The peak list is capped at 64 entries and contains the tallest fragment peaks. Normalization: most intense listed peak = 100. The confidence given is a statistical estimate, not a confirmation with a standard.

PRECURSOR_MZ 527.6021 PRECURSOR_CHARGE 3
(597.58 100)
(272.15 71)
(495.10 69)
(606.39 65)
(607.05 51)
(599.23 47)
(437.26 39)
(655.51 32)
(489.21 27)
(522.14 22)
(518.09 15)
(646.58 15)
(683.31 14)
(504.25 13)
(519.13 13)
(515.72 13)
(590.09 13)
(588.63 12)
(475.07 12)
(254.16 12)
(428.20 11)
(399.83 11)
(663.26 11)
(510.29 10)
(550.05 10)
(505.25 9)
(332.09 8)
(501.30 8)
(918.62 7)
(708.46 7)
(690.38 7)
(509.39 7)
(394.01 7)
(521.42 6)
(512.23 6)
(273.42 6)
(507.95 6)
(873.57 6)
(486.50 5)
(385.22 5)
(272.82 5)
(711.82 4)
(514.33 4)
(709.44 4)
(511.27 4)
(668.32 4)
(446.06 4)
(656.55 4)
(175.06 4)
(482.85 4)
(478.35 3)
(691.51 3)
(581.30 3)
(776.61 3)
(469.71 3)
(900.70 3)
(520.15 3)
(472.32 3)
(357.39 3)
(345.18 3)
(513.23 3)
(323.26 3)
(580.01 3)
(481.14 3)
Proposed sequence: ASLLHSVPLHSS(ph)PR 0.90 or ASLLHSVPLHS(ph)SPR 0.10
Localization is not certain.
Modified residues: phosphorylation on S12; Calculated mass: 1579.7872 Da; Matched intensity: 50%; Cleavages seen: 6 of 13; Measured neutral mass: 1579.784 Da
Marked peaks (top candidate):
175.06  y1
254.16  b3-H2O or y2-H2O
272.15  y2 or b3
385.22  b4
399.83  y10+++
428.20  y4-H3PO4 or y7-H2O++
475.07  y12+++
495.10  precursor-H3PO4+++
504.25  b5-H2O or y13+++
522.14  b5
550.05  y10-H3PO4++
599.23  y10++
606.39  b12-H3PO4++ or y11-H3PO4++
646.58  b12-H2O++ or y11-H2O++
655.51  y11++ or b12++
663.26  y5
690.38  b7-H2O
691.51  b7-H2O isotope
708.46  b7
709.44  b7 isotope
711.82  y12++
873.57  y7
918.62  b9

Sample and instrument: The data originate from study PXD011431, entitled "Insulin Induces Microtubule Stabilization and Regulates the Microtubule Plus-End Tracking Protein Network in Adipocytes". The study's record names Rattus norvegicus and Mus musculus. Fragment masses are of low resolution, good to about 0.5 m/z.